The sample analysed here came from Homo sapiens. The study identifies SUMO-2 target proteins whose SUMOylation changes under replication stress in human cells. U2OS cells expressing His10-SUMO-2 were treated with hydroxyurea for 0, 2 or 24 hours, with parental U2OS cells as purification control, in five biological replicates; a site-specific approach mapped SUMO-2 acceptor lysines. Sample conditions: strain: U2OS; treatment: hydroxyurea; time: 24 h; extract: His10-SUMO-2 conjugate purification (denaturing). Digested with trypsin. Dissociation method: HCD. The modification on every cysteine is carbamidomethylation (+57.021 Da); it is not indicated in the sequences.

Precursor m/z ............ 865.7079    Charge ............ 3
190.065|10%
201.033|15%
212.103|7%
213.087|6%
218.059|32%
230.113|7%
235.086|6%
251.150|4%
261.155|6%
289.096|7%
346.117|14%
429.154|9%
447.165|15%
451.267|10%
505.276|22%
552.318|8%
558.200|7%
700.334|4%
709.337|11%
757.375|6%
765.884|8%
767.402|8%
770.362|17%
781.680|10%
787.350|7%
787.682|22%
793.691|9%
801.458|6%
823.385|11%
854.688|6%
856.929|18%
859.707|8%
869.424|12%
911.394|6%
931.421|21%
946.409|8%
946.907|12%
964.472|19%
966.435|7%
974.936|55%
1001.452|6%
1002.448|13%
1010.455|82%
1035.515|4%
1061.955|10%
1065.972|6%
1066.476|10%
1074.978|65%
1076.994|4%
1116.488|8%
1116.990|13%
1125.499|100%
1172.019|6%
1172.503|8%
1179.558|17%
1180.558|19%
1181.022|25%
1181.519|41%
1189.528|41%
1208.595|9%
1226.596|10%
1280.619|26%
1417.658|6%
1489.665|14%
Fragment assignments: 770.362 (y6) | 869.424 (y7) | 1489.665 (y12) | 823.385 (y13^2) | 931.421 (y15^2) | 974.936 (y16^2) | 1010.455 (y17^2) | 1074.978 (y18^2) | 1125.499 (y19^2) | 1189.528 (y20^2) | 218.059 (b2) | 346.117 (b3) | 447.165 (b4) | 1001.452 (y17-H2O^2) | 1065.972 (y18-H2O^2) | 1116.488 (y19-H2O^2) | 1116.990 (y19-NH3^2) | 1181.022 (y20-NH3^2) | 429.154 (b4-H2O) | 558.200 (b5-H2O) | 190.065 (a2) | 859.707 (prec-H2O^3) | 212.103 (int. QT-H2O) | 230.113 (int. QT) | 289.096 (int. CQ) | 1066.476 (y18-H2O^2+i) | 1181.519 (y20-NH3^2+i)
Possible sequences:
- GCQTEASSERPFSCEVCGRSYK, probability 0.90
Molecular formula: C104H163N33O39S3
Theoretical neutral mass: 2594.0948 Da
Share of listed intensity explained: 63%
Bonds covered: 10 of 21
Protein: Zinc finger protein 646 (ZNF646, O15015)
Taxon: Homo sapiens